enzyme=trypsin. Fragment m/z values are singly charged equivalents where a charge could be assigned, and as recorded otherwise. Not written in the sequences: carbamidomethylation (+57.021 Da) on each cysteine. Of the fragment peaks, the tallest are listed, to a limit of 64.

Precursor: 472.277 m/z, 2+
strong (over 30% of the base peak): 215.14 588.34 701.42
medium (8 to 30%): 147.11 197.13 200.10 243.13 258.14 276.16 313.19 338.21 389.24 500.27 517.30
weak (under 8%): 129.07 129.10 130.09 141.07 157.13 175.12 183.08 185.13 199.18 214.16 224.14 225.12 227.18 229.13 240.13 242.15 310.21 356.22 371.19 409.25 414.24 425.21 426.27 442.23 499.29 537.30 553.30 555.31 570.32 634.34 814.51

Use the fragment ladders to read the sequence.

With a charge of 2+, the precursor at m/z 472.277 amounts to 942.539 Da as a neutral molecule.

For the y series, read from the C-terminus and start from water plus a proton (19.018):
y1 147.11: +128.09 = K
y2 276.16: +129.05 = E
y3 389.24: +113.08 = L/I
y4 517.30: +128.06 = Q
y5 588.34: +71.04 = A
y6 701.42: +113.08 = L/I
y7 814.51: +113.09 = L/I
Subtracting the last y ion from MH+: 129.04 = E

Start at 1.007 (a proton) and follow the b series from the N-terminus:
b2 243.13: +242.12 = tentatively E + L/I, or K + N, order unknown
b3 356.22: +113.09 = L/I
b5 555.31: +199.09 = tentatively A + Q, order unknown
Taking water and the last b ion from MH+ leaves 370.23 = residues not identified by this step

It matches ELIAQLEK, which is 942.539 Da by calculation. These steps cannot tell L from I.

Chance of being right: 99%
Annotation: [(147.11, "y1"), (276.16, "y2"), (389.24, "y3"), (517.30, "y4"), (588.34, "y5"), (701.42, "y6"), (814.51, "y7"), (243.13, "b2"), (356.22, "b3"), (555.31, "b5"), (129.10, "y1-H2O"), (130.09, "y1-NH3"), (258.14, "y2-H2O"), (499.29, "y4-H2O"), (500.27, "y4-NH3"), (570.32, "y5-H2O"), (225.12, "b2-H2O"), (338.21, "b3-H2O"), (409.25, "b4-H2O"), (537.30, "b5-H2O"), (215.14, "a2"), (157.13, "int IA-CO"), (185.13, "int IA"), (199.18, "int LI-CO"), (200.10, "int AQ"), (214.16, "int QL-CO"), (227.18, "int LI"), (242.15, "int QL"), (313.19, "int IAQ"), (426.27, "int LIAQ"), (442.23, "int AQLE")]